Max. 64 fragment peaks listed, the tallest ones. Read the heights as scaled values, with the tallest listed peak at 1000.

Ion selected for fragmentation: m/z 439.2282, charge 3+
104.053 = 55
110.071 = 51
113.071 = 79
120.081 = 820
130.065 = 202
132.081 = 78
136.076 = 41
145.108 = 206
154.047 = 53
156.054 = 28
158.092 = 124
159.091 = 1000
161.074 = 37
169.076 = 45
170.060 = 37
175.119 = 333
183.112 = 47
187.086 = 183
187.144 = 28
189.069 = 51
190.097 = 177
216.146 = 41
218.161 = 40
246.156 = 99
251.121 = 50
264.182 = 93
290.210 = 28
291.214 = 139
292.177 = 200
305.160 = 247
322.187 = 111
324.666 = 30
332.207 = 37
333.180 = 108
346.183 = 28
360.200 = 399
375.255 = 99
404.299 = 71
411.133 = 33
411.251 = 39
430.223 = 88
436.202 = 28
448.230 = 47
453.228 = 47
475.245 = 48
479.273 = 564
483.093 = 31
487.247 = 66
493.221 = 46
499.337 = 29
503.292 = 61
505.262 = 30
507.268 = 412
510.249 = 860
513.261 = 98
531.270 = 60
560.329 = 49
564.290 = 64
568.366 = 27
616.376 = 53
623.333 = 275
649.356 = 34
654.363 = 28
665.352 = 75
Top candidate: (itraq4)-TNFWIGMFR (99%)
Mods: an iTRAQ 4-plex tag on the N-terminus
Formula: C60[13C]3H90N15[15N]O13S
Theoretical neutral mass: 1314.6665 Da
Precursor error: -2.8 ppm
Share of listed intensity explained: 67%
Bond coverage: 8 of 8
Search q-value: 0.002
Neutral mass: 1314.663 Da
Residues the ladder does not order: none
Fragment annotation: 159.091 is imm. W | 510.249 is y4 | 120.081 is imm. F | 479.273 is a3 | 507.268 is b3 | 360.200 is b2 | 175.119 is y1 | 623.333 is y5 | 305.160 is y2-NH3 | 145.108 is intact tag | 158.092 is y1-NH3 | 322.187 is y2 | 246.156 is b1 | 104.053 is imm. M | 189.069 is internal GM | 453.228 is y3 | 493.221 is y4-NH3 | 218.161 is a1 | 332.207 is a2 | 161.074 is internal GM-CO | 436.202 is y3-NH3

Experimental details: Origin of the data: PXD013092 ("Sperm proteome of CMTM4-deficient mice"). Sample: Mus musculus. Enzymatic digestion was performed using trypsin. The experiment used Q Exactive as its mass spectrometer.